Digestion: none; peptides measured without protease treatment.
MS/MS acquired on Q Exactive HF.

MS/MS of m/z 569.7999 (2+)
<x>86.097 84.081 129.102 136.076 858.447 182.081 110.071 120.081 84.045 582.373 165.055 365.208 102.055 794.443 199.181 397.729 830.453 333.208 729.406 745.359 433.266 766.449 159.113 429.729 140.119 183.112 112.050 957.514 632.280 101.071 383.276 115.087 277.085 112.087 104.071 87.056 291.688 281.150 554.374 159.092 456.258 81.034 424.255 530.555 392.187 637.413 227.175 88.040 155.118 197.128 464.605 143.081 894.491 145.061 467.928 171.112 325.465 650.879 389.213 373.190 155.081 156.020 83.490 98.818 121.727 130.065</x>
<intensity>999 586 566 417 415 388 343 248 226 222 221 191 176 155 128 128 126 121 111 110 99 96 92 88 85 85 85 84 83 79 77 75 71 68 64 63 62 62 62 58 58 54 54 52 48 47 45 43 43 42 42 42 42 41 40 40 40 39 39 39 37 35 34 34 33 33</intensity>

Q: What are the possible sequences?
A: ILRAQM(ox)EVY - firm, 99%

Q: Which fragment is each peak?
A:
182.081  y1
281.150  y2
227.175  b2
383.276  b3
582.373  b5
291.688  b5(2+)
729.406  b6
365.208  b6(2+)
858.447  b7
429.729  b7(2+)
957.514  b8
392.187  y3-H2O
199.181  a2
554.374  a5
830.453  a7
84.045  E-H2O immonium
86.097  L/I immonium
101.071  Q immonium
102.055  E immonium
112.087  R-NH3 immonium
136.076  Y immonium